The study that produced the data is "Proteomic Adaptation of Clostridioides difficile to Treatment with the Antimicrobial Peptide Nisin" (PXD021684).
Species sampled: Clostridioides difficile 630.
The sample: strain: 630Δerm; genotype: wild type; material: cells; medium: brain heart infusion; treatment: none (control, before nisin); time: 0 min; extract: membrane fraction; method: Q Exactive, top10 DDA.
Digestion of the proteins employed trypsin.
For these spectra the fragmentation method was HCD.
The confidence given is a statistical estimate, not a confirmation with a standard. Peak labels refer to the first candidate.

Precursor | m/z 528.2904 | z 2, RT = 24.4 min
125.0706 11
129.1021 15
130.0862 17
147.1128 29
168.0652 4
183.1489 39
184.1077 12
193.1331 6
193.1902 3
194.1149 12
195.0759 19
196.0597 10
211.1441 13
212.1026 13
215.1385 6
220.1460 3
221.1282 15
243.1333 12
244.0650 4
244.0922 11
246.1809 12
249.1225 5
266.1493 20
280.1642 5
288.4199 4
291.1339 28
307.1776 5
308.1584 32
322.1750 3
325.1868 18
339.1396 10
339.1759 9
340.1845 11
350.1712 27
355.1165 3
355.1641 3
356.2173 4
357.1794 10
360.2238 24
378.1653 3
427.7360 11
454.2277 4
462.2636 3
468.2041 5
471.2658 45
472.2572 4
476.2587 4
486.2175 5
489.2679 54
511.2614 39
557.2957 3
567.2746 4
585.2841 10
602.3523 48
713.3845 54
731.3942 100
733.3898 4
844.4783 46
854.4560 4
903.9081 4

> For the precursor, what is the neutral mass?
1054.566 Da, the result of (m/z minus 1.00728) times 2.

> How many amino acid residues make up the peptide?
The peptide is 9 residues long.

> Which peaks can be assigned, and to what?
731.3942 (y6), 489.2679 (y4), 713.3845 (y6-H2O), 602.3523 (y5), 844.4783 (y7), 471.2658 (y8^2), 183.1489 (PI-CO internal), 308.1584 (b3-NH3), 147.1128 (y1), 360.2238 (y3), 195.0759 (b2-NH3), 325.1868 (b3), 130.0862 (y1-NH3), 129.1021 (y1-H2O), 212.1026 (b2), 211.1441 (PI internal), 184.1077 (a2), 246.1809 (y2), 243.1333 (IE internal), 244.0922 (EN internal), 340.1845 (PIE internal), 357.1794 (LEN internal), 215.1385 (IE-CO internal), 486.2175 (ELEN internal), 307.1776 (b3-H2O), 454.2277 (b4), 356.2173 (IEL internal), 462.2636 (y8-H2O^2), 322.1750 (PIE-H2O internal)

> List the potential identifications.
NPIELENVK
How sure: very strong
Not ruled out: none in contention

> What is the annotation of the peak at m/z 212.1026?
The ion b2 accounts for m/z 212.1026: the first 2 residues (NP), charge 1+.